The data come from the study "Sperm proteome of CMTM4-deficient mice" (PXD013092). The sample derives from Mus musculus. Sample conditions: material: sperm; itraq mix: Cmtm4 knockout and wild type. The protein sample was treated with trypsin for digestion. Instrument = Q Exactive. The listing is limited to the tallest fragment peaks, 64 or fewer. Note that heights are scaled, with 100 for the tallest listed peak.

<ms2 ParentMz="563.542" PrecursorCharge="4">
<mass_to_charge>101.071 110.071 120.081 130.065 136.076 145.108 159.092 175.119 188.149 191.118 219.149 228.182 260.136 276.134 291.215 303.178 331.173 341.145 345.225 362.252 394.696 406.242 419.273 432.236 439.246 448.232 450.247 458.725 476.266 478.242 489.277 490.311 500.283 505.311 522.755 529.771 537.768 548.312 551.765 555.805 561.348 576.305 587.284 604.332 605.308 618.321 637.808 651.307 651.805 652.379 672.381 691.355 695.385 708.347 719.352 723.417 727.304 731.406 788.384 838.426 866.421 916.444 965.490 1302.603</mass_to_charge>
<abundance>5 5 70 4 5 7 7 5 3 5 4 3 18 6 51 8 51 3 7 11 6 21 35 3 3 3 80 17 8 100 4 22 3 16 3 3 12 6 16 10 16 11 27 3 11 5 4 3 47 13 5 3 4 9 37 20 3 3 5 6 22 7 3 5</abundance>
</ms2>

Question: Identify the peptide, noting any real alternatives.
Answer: (itraq4)-FFHPDQWAELFQAAGAK(itraq4), probability 99%

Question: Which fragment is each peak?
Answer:
* 120.081 = imm(F)
* 291.215 = y1
* 651.805 = b9++
* 419.273 = y3
* 587.284 = b8++
* 490.311 = y4
* 458.725 = b6++
* 551.765 = b7++
* 561.348 = y5
* 362.252 = y2
* 576.305 = b3
* 708.347 = b10++
* 145.108 = whole tag
* 345.225 = y2-NH3
* 916.444 = b6
* 159.092 = imm(W)
* 276.134 = int FQ
* 838.426 = y14++
* 394.696 = b5++
* 548.312 = a3
* 1302.603 = b9
* 101.071 = imm(Q)
* 788.384 = b5
* 110.071 = imm(H)
* 672.381 = y6-NH3
* 727.304 = int PDQWAE
* 439.246 = b2
* 341.145 = int PDQ

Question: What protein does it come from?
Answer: Tissue alpha-L-fucosidase (Fuca1, Q99LJ1), residues 100 to 116.

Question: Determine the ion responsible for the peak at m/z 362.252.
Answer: You are looking at y2 at m/z 362.252, which corresponds to the last 2 residues (AK), charge 1+.